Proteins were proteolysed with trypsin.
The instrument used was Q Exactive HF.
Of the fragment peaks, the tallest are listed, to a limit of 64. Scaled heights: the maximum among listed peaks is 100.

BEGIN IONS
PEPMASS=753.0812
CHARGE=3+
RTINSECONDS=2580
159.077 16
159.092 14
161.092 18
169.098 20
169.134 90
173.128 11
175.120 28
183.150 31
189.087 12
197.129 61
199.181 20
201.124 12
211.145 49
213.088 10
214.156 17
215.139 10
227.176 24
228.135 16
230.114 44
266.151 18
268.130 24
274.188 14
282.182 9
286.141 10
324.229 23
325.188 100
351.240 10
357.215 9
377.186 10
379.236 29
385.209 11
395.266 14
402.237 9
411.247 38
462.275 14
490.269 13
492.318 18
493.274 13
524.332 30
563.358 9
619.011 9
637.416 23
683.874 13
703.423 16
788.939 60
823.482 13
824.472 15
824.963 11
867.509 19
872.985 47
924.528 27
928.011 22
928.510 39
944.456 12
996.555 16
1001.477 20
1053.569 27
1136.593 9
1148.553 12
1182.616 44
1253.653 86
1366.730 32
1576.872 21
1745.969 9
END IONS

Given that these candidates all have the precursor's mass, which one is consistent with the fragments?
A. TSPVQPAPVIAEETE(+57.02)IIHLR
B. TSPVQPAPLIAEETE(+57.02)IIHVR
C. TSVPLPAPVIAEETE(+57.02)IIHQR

B; TSPVQPAPLIAEETE(+57.02)IIHVR. b and y ions with a match: 8 for A, 18 for B and 3 for C.

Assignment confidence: probable
Peak assignments: y1 = 175.12; y2 = 274.19; y3 = 411.25; y4 = 524.33; y5 = 637.42; y6 = 823.48; y7 = 924.53; y8 = 1053.57; y9 = 1182.62; y10 = 1253.65; y11 = 1366.73; y11++ = 683.87; y13 = 1576.87; y13++ = 788.94; y15++ = 872.99; b2 = 189.09; b3 = 286.14; b4 = 385.21; y16-H2O++ = 928.01; y16-NH3++ = 928.51; b3-H2O = 268.13; a2 = 161.09; a4 = 357.22; int(PA) = 169.10; int(PV-CO) = 169.13; int(PL-CO) = 183.15; int(PV) = 197.13; int(LI-CO) = 199.18; int(PL) = 211.15; int(LI) = 227.18; int(VQ) = 228.14; int(PAP) = 266.15; int(APL) = 282.18; int(PLI) = 324.23; int(PVQ) = 325.19; int(PAPL) = 379.24; int(APLI) = 395.27; int(PAPLI) = 492.32; int(PAPLIA) = 563.36